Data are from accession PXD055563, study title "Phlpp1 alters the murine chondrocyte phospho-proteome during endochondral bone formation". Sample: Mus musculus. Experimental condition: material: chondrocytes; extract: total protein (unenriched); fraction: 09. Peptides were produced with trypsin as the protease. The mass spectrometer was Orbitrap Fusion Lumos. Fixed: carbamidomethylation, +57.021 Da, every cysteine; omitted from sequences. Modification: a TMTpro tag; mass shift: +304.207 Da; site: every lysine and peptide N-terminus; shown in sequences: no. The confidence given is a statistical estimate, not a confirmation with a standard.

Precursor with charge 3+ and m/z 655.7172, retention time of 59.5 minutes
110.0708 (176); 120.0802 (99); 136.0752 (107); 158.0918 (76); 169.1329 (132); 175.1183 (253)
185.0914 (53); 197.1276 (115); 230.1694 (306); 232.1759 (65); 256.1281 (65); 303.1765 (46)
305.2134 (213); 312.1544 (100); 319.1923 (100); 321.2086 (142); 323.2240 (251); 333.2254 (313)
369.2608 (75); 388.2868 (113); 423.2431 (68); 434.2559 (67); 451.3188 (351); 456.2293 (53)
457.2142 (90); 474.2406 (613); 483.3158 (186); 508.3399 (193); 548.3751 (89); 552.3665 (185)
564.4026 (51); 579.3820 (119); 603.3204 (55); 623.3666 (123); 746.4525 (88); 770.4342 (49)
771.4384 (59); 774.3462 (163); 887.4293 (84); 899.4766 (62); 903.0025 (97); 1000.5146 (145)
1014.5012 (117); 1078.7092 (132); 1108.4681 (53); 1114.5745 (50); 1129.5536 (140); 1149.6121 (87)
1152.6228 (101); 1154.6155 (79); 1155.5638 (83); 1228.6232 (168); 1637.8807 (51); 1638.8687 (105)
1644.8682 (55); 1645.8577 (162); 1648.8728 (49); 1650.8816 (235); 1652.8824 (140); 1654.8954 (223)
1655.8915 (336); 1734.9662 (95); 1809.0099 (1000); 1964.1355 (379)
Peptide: KVEIIANDQGNR
Conf.: 0.99
Runners-up: nothing close
Modifications: only the fixed ones
Formula: C72[13C]14H147N21[15N]4O26
Monoisotopic mass: 1964.1300 Da
Mass error: -0.1 ppm
Bonds covered: 7 of 11
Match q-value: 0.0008
Precursor neutral mass: 1964.130 Da
Termini: one end was not made by the enzyme
Order not shown by the fragments: A6-D8, Q9-N11
Annotated peaks:
mz,ion
474.2406,y4
175.1183,y1
305.2134,tag ion
483.3158,b3 2+
1228.6232,y11
774.3462,y7
1000.5146,y9
1129.5536,y10
1078.7092,b4
457.2142,y4-NH3
746.4525,b8 2+
887.4293,y8
158.0918,y1-NH3
369.2608,b1 2+
456.2293,y4-H2O